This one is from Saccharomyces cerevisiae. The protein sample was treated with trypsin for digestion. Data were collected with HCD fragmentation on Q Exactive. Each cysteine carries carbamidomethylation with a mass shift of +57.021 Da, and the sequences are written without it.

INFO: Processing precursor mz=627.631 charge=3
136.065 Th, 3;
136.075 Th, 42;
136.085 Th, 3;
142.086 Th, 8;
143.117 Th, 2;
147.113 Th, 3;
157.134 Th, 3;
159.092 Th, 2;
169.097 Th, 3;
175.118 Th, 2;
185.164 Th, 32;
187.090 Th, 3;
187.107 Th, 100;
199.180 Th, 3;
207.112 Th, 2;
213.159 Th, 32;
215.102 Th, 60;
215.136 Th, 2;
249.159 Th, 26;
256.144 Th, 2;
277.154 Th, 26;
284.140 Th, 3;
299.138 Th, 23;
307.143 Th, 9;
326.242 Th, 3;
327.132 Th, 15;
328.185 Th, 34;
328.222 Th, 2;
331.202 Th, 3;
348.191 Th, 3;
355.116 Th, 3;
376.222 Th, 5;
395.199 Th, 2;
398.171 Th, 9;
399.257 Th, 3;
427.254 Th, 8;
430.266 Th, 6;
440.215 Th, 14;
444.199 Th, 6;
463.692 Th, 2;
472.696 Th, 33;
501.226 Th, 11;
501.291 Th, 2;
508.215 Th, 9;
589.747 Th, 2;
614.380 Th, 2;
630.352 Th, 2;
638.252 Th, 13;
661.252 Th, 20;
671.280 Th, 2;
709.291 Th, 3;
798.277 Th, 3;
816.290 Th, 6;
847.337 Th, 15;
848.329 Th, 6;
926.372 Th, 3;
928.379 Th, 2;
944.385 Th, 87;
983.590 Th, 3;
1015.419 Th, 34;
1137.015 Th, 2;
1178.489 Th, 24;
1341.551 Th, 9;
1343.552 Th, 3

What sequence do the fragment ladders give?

From precursor m/z 627.631 and charge 3+, the neutral mass comes to 1879.871 Da.

We read the y series from the C-terminus, starting from water plus a proton (19.018):
y1 147.113: +128.095 = K
y2 307.143: +160.030 = C(+57.02)
y3 444.199: +137.056 = H
y4 501.226: +57.027 = G
y5 661.252: +160.026 = C(+57.02)
y6 847.337: +186.085 = W
y7 944.385: +97.048 = P
y8 1015.419: +71.034 = A
y9 1178.489: +163.070 = Y
y10 1341.551: +163.062 = Y
Gap between the last y ion and the whole peptide (MH+): 539.33 = a gap, not read here

b series read N-terminus first; origin at a proton (1.007):
b2 215.102: +214.095 = a gap consistent with D + V
b3 328.185: +113.083 = L/I
b4 427.254: +99.069 = V

Given the precursor mass, the b ion at 427.254 and the y ion at 1341.551 break bonds that are 113.08 apart: L/I

Reading, N- to C-terminus: [gap 214.095]LVLYYAPWCGHCK (unresolved stretches are given as masses). Any L could be I.

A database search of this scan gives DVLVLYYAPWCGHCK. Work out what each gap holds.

214.095 Da is DV, whose residues add up to 214.095.
The whole peptide comes to 1879.875 Da, against 1879.871 measured.

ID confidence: 99%
Annotation: {"y1": 147.113, "y2": 307.143, "y3": 444.199, "y4": 501.226, "y5": 661.252, "y6": 847.337, "y7": 944.385, "y7(2+)": 472.696, "y8": 1015.419, "y8(2+)": 508.215, "y9": 1178.489, "y9(2+)": 589.747, "y10": 1341.551, "y10(2+)": 671.280, "b2": 215.102, "b3": 328.185, "b4": 427.254, "a2": 187.107, "a4": 399.257, "AP internal": 169.097, "VL-28 internal": 185.164, "VL internal": 213.159, "LY-28 internal": 249.159, "PW-28 internal": 256.144, "LY internal": 277.154, "PW internal": 284.140, "YY-28 internal": 299.138, "LVL internal": 326.242, "YY internal": 327.132, "CGH internal": 355.116, "VLY internal": 376.222, "YYA internal": 398.171, "LYY internal": 440.215, "PWCGH internal": 638.252, "PWCGHC internal": 798.277, "Imm-Y": 136.075, "Imm-W": 159.092}